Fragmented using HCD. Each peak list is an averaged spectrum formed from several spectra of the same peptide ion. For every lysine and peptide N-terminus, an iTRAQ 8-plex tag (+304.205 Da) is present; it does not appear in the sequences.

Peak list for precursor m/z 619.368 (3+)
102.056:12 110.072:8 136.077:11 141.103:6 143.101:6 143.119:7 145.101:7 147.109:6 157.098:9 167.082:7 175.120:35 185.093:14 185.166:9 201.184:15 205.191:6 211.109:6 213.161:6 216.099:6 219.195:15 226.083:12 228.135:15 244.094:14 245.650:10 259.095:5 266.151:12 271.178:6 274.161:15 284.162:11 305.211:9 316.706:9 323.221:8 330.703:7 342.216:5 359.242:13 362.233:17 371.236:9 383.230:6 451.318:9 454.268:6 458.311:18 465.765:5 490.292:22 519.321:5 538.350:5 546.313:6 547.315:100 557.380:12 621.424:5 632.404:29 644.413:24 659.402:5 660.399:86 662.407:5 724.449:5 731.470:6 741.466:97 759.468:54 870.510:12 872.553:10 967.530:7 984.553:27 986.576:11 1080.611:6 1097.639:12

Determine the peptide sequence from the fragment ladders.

Precursor: m/z 619.368; charge: 3+; neutral mass: 1855.082 Da.

y series (read from the C-terminus; start 19.018, water plus a proton):
y1 175.120: +156.102 = R
y3 359.242: +184.122 = a mass that would fit A + L/I
y4 458.311: +99.069 = V
y5 557.380: +99.069 = V
y6 644.413: +87.033 = S
y7 741.466: +97.053 = P
y8 870.510: +129.044 = E
y9 984.553: +114.043 = N
y10 1097.639: +113.086 = L/I
MH+ exceeds the last y ion by 758.45, corresponding to a stretch that the mass alone does not identify

Reading from the N-terminal end, the b series starts at a proton (1.007):
b1 362.233: +361.226 = G with the terminal +304.21
b2 490.292: +128.059 = Q
b3 547.315: +57.023 = G
b4 660.399: +113.084 = L/I
b5 759.468: +99.069 = V
b6 872.553: +113.085 = L/I

From these steps alone: GQGLVLNEPSVV[184.122]R. L = Leu or Ile.

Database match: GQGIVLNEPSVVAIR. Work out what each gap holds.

AI accounts for the 184.122 gap (calc. 184.121).
Total: 1855.083 Da calculated, 1855.082 Da from the precursor.

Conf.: almost certain
Assigned peaks: 102.056 = imm. E | 157.098 = internal PS-CO | 167.082 = internal PS-H2O | 175.120 = y1 | 185.093 = internal PS | 185.166 = internal IV-CO | 213.161 = internal IV | 216.099 = internal NE-CO | 226.083 = internal NE-H2O | 228.135 = internal LN | 244.094 = internal NE | 266.151 = internal PSV-H2O | 271.178 = y2-NH3 | 284.162 = internal PSV | 305.211 = intact tag | 342.216 = y3-NH3 | 359.242 = y3 | 362.233 = b1 | 371.236 = y7 2+ | 383.230 = internal PSVV | 454.268 = internal PSVVA | 458.311 = y4 | 490.292 = b2 | 519.321 = a3 | 547.315 = b3 | 557.380 = y5 | 632.404 = a4 | 644.413 = y6 | 660.399 = b4 | 731.470 = a5 | 741.466 = y7 | 759.468 = b5 | 870.510 = y8 | 872.553 = b6 | 967.530 = y9-NH3 | 984.553 = y9 | 1080.611 = y10-NH3 | 1097.639 = y10